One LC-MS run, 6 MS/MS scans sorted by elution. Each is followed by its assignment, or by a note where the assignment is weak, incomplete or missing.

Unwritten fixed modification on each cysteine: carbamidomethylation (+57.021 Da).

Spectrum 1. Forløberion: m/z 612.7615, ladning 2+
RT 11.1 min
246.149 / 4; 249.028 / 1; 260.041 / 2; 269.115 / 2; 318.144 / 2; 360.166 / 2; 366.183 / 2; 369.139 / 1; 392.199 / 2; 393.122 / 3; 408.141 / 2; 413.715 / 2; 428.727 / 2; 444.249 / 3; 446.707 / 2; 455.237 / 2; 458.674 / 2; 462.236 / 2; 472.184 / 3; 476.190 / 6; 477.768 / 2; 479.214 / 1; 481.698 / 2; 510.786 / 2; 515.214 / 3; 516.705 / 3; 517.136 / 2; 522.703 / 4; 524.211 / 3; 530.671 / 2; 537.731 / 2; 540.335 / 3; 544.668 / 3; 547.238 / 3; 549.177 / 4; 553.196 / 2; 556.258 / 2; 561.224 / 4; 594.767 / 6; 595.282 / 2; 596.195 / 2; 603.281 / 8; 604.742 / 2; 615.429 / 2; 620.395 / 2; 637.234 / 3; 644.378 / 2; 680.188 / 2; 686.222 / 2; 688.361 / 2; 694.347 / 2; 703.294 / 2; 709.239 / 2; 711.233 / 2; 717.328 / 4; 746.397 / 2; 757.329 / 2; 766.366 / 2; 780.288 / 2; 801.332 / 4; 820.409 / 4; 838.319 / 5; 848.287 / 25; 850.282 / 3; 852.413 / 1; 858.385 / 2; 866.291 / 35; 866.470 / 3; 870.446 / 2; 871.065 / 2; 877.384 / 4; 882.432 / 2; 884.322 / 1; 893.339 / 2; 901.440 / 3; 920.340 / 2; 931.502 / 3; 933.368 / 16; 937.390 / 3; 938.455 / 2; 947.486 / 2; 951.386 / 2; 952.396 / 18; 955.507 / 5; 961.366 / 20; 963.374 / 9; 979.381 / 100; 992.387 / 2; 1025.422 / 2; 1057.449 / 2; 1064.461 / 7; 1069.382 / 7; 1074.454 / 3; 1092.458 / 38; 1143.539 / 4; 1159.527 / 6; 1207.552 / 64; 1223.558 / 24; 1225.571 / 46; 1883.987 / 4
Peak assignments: none made
Match: no confident match
Precursor neutral mass: 1223.508 Da

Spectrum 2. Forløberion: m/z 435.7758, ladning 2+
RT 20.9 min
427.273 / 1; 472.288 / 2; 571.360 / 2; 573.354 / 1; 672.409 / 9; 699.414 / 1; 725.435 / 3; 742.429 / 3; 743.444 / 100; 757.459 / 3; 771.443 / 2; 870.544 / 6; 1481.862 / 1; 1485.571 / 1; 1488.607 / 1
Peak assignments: none made
Match: unknown
Precursor neutral mass: 869.537 Da

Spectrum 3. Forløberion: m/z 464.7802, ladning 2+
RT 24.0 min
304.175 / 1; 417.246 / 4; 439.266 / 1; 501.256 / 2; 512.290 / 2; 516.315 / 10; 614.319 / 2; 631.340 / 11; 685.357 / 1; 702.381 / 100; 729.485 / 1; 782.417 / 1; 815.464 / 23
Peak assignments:
m/z 417.246: y3 +LER
m/z 516.315: y4 +V
m/z 631.340: y5 +D
m/z 702.381: y6 +A
m/z 815.464: y7 +I
m/z 614.319: y5-NH3
m/z 685.357: y6-NH3
Match: IIADVLER, near certain
Matched intensity: 95%; Precursor neutral mass: 927.546 Da

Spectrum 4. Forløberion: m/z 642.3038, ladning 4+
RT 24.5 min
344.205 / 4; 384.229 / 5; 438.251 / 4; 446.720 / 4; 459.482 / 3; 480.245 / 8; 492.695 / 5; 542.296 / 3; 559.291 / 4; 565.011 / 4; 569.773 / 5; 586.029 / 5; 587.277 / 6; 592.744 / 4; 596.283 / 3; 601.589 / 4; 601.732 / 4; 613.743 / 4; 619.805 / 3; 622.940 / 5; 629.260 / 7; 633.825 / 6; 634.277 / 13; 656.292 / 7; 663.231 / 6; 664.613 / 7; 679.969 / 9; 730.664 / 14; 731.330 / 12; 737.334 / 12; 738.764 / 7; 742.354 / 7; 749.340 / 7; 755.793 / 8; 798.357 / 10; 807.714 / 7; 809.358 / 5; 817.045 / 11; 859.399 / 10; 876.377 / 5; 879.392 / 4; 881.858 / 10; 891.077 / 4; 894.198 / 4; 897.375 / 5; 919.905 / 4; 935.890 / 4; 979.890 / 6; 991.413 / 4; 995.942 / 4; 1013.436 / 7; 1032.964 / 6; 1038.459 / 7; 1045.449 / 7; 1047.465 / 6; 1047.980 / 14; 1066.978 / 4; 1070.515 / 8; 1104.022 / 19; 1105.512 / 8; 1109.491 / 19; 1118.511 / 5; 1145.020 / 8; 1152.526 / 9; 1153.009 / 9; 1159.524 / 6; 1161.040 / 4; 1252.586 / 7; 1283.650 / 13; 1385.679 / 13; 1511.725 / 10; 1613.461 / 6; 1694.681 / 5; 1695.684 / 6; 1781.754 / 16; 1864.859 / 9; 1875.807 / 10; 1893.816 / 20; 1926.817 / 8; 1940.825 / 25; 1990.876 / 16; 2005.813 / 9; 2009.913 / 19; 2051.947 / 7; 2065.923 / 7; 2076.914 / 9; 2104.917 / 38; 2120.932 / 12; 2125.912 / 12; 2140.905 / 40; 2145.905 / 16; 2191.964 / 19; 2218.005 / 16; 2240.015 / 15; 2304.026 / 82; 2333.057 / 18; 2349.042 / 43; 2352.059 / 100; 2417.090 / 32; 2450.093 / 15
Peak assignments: none made
Match: unidentified
Precursor neutral mass: 2565.186 Da

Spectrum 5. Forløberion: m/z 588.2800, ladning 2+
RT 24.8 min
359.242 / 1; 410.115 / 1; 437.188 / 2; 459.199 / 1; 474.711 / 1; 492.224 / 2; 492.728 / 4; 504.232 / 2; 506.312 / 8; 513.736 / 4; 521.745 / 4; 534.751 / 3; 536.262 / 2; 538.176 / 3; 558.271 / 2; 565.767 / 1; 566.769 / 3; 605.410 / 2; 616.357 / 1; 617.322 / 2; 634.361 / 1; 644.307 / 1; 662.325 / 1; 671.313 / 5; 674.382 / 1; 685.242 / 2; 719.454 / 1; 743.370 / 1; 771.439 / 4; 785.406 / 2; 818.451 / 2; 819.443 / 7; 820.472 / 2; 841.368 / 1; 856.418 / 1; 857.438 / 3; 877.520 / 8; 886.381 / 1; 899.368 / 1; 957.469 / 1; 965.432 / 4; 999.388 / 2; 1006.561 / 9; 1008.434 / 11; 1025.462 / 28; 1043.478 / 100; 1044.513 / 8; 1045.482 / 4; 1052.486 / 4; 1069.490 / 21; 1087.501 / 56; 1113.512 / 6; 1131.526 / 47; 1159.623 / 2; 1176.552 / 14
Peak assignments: none made
Match: unknown
Precursor neutral mass: 1174.545 Da

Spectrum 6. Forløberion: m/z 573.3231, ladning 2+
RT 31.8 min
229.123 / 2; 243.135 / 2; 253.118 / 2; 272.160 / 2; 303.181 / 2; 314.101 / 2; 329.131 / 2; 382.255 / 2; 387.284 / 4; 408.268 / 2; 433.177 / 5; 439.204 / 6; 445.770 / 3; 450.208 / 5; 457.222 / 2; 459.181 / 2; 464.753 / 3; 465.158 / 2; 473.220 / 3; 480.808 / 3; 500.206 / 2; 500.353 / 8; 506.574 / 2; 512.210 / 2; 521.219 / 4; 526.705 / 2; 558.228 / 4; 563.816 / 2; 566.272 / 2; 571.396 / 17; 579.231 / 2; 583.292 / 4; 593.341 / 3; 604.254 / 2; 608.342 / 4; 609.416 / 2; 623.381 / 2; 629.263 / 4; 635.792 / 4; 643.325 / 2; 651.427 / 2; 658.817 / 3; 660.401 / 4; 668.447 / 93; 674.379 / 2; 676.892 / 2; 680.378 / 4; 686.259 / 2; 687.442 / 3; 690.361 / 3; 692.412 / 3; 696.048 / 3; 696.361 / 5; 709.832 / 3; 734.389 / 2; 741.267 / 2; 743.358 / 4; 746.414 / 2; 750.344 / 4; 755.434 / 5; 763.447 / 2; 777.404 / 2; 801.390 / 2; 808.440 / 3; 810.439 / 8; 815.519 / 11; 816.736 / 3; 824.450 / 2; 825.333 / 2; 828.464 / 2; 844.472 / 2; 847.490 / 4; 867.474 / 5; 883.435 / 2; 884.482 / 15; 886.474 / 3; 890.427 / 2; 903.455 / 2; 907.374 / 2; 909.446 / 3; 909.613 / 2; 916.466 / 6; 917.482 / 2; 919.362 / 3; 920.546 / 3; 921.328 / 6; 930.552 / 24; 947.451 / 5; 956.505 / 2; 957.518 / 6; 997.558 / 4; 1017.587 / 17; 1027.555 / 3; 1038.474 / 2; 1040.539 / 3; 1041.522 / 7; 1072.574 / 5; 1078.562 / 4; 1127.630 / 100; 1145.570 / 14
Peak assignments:
m/z 500.353: y4
m/z 571.396: y5 +A
m/z 668.447: y6 +P
m/z 815.519: y7 +F
m/z 408.268: y7++
m/z 930.552: y8 +D
m/z 1017.587: y9 +S
m/z 651.427: y6-NH3
m/z 314.101: b3-NH3
m/z 558.228: b5-NH3
m/z 629.263: b6-NH3
Match: QSDFPALVLR, very likely
Matched intensity: 32%; Precursor neutral mass: 1144.632 Da

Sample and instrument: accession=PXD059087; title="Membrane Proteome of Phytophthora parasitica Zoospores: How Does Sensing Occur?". Sample: Phytophthora nicotianae. The sample: material: zoospore flagella membrane fraction; time: zoospore stage; medium: V8 liquid medium, then 2% water agar for 7 days, zoospores released in water; extract: membrane-enriched (Mem-PER), SDS-PAGE gel band in-gel tryptic digest. The peptides result from digestion with trypsin. Data were collected on timsTOF Pro.